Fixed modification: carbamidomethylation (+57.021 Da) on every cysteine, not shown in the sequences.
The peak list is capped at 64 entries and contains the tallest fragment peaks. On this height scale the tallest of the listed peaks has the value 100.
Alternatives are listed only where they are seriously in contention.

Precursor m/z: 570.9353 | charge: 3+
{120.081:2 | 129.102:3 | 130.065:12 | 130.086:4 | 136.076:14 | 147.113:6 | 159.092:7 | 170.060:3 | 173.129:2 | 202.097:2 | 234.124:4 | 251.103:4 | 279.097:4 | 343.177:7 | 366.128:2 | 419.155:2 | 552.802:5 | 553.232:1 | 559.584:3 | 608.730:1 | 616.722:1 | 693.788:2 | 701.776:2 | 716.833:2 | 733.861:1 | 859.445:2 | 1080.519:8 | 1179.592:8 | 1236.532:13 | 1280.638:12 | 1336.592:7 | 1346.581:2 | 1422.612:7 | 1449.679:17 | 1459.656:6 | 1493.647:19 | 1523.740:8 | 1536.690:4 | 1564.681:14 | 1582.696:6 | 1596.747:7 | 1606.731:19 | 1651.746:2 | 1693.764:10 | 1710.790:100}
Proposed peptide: NFINNPLAQADWAAK plus a calcium ion in place of two protons (+37.947 Da), site not determined
Reliability: fairly confident, 90%
Species: Homo sapiens
Observed mass: 1709.784 Da
Identified fragments:
* 120.081 = imm. F
* 129.102 = y1-H2O
* 130.086 = y1-NH3
* 147.113 = y1
* 159.092 = imm. W
* 234.124 = a2
* 716.833 = y13-NH3(2+)
* 1236.532 = b11
* 1336.592 = y12
* 1422.612 = b12
* 1449.679 = y13
* 1493.647 = b13
* 1536.690 = a14
* 1564.681 = b14
* 1596.747 = y14
* 1710.790 = parent

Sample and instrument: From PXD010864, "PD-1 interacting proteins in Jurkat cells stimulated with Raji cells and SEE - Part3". The sample was taken from Homo sapiens. Affinity purification-mass spectrometry of Twin-Strep-tagged PD-1 expressed in Jurkat T cells to define the PD-1 interactome after contact with Raji B cells, with or without PD-L1 and the superantigen SEE. Cells were lysed before or 2 and 5 min after contact, with untagged PD-1 Jurkat cells as specificity controls, in three biological replicates. The runs here are peak lists from data-dependent runs used for spectral library building. The sample: strain: Jurkat T cells with Raji B cells; material: cell lysate; extract: Strep-Tactin affinity purification of PD-1 complexes. The digestion used trypsin. Data acquired on Orbitrap Fusion Lumos. Processing: isotope clusters collapsed and converted to charge 1; other peaks left as measured.